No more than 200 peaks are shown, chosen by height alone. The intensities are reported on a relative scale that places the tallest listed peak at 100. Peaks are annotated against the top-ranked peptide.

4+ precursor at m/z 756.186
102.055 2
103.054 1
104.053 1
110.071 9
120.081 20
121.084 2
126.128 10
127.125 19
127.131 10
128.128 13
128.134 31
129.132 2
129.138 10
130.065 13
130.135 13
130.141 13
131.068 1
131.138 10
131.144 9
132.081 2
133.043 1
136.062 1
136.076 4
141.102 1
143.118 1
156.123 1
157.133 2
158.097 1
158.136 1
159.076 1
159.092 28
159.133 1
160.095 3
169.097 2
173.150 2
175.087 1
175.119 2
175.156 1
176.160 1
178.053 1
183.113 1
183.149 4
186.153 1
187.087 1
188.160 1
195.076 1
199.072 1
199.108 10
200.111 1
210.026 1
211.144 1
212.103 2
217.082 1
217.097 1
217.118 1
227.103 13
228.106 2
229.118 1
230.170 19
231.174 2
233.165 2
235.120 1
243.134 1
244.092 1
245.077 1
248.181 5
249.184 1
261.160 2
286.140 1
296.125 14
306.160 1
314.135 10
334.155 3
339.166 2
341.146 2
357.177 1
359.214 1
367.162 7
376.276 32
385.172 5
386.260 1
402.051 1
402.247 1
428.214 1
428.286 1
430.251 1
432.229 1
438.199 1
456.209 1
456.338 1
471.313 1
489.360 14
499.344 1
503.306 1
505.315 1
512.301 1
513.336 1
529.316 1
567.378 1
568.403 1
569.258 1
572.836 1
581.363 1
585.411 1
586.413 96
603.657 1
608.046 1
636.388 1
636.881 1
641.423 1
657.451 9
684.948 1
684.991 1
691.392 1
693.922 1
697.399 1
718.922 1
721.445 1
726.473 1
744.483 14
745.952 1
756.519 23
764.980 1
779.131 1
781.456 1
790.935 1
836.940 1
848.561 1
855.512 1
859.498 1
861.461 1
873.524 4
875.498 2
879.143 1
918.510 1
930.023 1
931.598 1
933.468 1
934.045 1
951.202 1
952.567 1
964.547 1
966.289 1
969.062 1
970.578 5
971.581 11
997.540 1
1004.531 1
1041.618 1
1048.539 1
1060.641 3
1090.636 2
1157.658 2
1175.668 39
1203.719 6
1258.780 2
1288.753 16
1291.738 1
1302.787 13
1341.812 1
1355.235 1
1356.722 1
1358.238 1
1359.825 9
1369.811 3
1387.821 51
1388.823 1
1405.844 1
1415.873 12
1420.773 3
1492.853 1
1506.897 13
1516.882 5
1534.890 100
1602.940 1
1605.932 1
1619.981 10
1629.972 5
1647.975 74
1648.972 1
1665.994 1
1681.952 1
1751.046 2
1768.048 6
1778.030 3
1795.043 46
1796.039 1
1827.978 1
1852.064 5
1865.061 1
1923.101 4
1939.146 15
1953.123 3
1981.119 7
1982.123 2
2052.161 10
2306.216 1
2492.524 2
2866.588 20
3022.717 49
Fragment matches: 376.276 y1 +K(tmt); 489.360 y2 +L; 586.413 y3 +P; 657.451 y4 +A; 744.483 y5 +S; 873.524 y6 +E; 970.578 y7 +P; 1041.618 y8 +A; 217.082 b2 +ES; 931.598 b4 +K(tmt)K(tmt); 1060.641 b5 +E; 1175.668 b6 +D; 1288.753 b7 +L; 430.251 b7(3+); 1387.821 b8 +V; 1534.890 b9 +F; 512.301 b9(3+); 1647.975 b10 +I; 1795.043 b11 +F; 1981.119 b12 +W; 2052.161 b13 +A; 568.403 y3-18; 726.473 y5-18; 855.512 y6-18; 952.567 y7-18; 199.072 b2-18; 1157.658 b6-18; 1369.811 b8-18; 1516.882 b9-18; 1629.972 b10-18; 1778.030 b11-17; 102.055 a1; 1359.825 a8; 1506.897 a9; 1619.981 a10; 1953.123 a12; 141.102 AP-28 internal; 159.076 SA internal; 169.097 AP internal; 183.149 PL-28 internal; 199.108 PE-28 internal; 211.144 PL internal; 227.103 PE internal; 229.118 DL internal; 233.165 FI-28 internal; 245.077 ED internal; 261.160 FI internal; 296.125 PES-18 internal; 306.160 FW-28 internal; 314.135 PES internal; 334.155 FW internal; 385.172 APES internal; 120.081 immonium F; 159.092 immonium W; 230.170 tag ion; 126.128 tag reporter; 127.125 tag reporter; 127.131 tag reporter; 128.128 tag reporter; 128.134 tag reporter; 129.132 tag reporter; 129.138 tag reporter; 130.135 tag reporter; 130.141 tag reporter; 131.138 tag reporter; 131.144 tag reporter; 121.084 immonium F 13C; 160.095 immonium W 13C; 200.111 PE-28 internal 13C; 228.106 PE internal 13C; 231.174 tag ion 13C; 1388.823 b8 13C; 1648.972 b10 13C; 1796.039 b11 13C; 1982.123 b12 13C
Peptide matches: {"ESK(tmt)K(tmt)EDLVFIFWAPESAPLK(tmt)": "firm"}
Chemical formula: C135[13C]12H228N27[15N]3O37 | Cleavages seen: 17 of 19 | Measured neutral mass: 3020.715 Da

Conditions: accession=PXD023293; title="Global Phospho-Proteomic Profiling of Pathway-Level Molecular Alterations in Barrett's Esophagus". organism=Homo sapiens. Pilot study mapping proteome and phosphoproteome changes in Barrett's esophagus lesions versus paired adjacent normal squamous tissue and biopsies from non-Barrett's patients. Two cohorts of ten biopsies each (discovery, deeply fractionated; validation, shallow) were TMT-multiplexed, with phosphopeptide enrichment. Experimental condition: material: esophageal biopsy; multiplexed: Barrett's esophagus, paired adjacent normal and non-Barrett's control biopsies. Proteins were proteolysed with trypsin. Note that the instrument was Q Exactive HF-X. Fragment m/z values are singly charged equivalents where a charge could be assigned, and as recorded otherwise.